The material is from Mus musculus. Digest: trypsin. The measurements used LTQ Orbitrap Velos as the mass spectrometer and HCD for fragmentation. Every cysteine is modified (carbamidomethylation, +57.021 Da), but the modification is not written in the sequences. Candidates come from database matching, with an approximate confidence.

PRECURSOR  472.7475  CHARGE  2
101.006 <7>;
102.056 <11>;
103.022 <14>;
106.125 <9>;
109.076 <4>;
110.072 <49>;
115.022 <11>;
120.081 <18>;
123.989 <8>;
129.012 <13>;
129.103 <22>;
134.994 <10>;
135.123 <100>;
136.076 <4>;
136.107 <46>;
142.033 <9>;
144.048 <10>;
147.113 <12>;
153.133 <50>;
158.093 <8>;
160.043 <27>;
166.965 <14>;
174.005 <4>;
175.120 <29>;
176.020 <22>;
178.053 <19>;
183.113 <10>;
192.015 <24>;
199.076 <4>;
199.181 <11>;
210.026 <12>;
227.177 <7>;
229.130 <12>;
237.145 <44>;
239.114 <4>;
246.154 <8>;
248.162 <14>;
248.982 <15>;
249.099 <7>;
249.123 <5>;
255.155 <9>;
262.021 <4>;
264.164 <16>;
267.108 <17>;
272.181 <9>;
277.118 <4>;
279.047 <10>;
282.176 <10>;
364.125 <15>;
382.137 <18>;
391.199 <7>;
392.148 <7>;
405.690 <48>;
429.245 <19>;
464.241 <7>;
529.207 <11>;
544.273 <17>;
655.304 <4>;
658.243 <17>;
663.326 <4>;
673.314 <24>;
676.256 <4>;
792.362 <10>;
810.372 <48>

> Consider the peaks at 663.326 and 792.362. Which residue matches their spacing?
Delta = 129.036; match: glutamate (E) (residue mass 129.043).

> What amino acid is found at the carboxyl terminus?
K = lysine.

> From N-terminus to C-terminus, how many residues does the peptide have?
It has 7 residues.

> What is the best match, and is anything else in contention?
  K[+6.0201]HEDFEK[+6.0201]: 0.99

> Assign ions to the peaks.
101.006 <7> unknown;
102.056 <11> imm E;
103.022 <14> unknown;
106.125 <9> unknown;
109.076 <4> unknown;
110.072 <49> imm H;
115.022 <11> unknown;
120.081 <18> imm F;
123.989 <8> unknown;
129.012 <13> unknown;
129.103 <22> unknown;
134.994 <10> unknown;
135.123 <100> y1-H2O;
136.076 <4> unknown;
136.107 <46> y1-NH3;
142.033 <9> unknown;
144.048 <10> unknown;
147.113 <12> unknown;
153.133 <50> y1;
158.093 <8> unknown;
160.043 <27> unknown;
166.965 <14> unknown;
174.005 <4> unknown;
175.120 <29> unknown;
176.020 <22> unknown;
178.053 <19> unknown;
183.113 <10> unknown;
192.015 <24> unknown;
199.076 <4> unknown;
199.181 <11> unknown;
210.026 <12> unknown;
227.177 <7> unknown;
229.130 <12> unknown;
237.145 <44> unknown;
239.114 <4> unknown;
246.154 <8> unknown;
248.162 <14> unknown;
248.982 <15> unknown;
249.099 <7> unknown;
249.123 <5> unknown;
255.155 <9> b2-NH3;
262.021 <4> unknown;
264.164 <16> y2-H2O;
267.108 <17> unknown;
272.181 <9> b2;
277.118 <4> unknown;
279.047 <10> unknown;
282.176 <10> y2;
364.125 <15> int. HED-H2O;
382.137 <18> int. HED;
391.199 <7> unknown;
392.148 <7> int. EDF;
405.690 <48> y6++;
429.245 <19> y3;
464.241 <7> unknown;
529.207 <11> int. HEDF;
544.273 <17> y4;
655.304 <4> y5-H2O;
658.243 <17> unknown;
663.326 <4> b5;
673.314 <24> y5;
676.256 <4> unknown;
792.362 <10> b6;
810.372 <48> y6

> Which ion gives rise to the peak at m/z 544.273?
mz=544.273; ion=y4; description=the last 4 residues (DFEK), charge 1+

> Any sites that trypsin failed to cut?
No site was missed.